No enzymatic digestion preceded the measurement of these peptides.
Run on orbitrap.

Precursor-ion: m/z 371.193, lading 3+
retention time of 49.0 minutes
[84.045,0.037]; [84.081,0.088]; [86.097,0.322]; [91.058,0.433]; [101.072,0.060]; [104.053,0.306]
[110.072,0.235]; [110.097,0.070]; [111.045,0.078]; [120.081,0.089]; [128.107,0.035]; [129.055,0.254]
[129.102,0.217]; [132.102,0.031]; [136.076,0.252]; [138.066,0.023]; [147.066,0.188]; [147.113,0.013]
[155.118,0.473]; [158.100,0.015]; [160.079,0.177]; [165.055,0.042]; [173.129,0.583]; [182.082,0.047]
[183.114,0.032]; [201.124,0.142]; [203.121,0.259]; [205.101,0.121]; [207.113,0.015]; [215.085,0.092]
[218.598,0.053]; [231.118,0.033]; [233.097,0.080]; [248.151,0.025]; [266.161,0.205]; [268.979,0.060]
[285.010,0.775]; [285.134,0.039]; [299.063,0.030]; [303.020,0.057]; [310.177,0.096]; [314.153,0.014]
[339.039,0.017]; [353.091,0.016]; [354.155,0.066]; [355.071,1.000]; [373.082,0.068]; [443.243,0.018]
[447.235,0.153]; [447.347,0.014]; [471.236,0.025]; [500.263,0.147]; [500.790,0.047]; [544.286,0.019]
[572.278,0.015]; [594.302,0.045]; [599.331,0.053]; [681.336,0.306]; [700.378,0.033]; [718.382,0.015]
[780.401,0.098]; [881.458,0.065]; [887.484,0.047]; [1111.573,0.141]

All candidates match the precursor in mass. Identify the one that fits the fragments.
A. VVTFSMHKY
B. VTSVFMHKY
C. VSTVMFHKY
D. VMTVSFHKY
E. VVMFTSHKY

Best fit: D

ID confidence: firm
Fragment assignments: 84.08 -> K-NH3 immonium, 104.05 -> M immonium, 110.07 -> H immonium, 120.08 -> F immonium, 136.08 -> Y immonium, 182.08 -> y1, 203.12 -> a2, 231.12 -> b2, 310.18 -> y2, 314.15 -> b3-H2O, 447.24 -> y3, 471.24 -> VSFH internal, 500.26 -> b5-H2O, 594.30 -> y4, 681.34 -> y5, 780.40 -> y6, 881.46 -> y7